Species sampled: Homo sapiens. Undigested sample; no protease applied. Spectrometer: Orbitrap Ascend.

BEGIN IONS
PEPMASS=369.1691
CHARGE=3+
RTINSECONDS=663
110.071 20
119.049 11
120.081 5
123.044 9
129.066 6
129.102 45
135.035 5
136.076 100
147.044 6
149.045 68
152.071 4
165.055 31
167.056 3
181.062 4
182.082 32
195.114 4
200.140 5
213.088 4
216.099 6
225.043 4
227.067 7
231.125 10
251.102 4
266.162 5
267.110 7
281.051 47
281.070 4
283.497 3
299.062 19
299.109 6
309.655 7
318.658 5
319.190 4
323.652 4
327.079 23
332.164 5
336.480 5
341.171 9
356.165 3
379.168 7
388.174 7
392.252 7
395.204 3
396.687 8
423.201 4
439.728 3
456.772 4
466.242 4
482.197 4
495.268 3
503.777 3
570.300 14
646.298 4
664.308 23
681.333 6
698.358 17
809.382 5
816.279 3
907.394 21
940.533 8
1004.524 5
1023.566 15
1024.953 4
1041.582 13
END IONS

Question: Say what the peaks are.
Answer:
136.076,imm(Y)
182.082,y(1)
664.308,b(6)-NH3
907.394,b(8)-NH3
110.071,imm(H)
341.171,b(6)++
396.687,b(7)-NH3++
681.333,b(6)
200.140,b(2)
332.164,b(6)-H2O++
466.242,b(4)
482.197,internal-HESQ
319.190,b(3)-H2O
395.204,internal-KHE

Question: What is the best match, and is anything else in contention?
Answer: AKHESQQDY
Chance of being right: 99%

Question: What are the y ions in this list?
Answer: y1.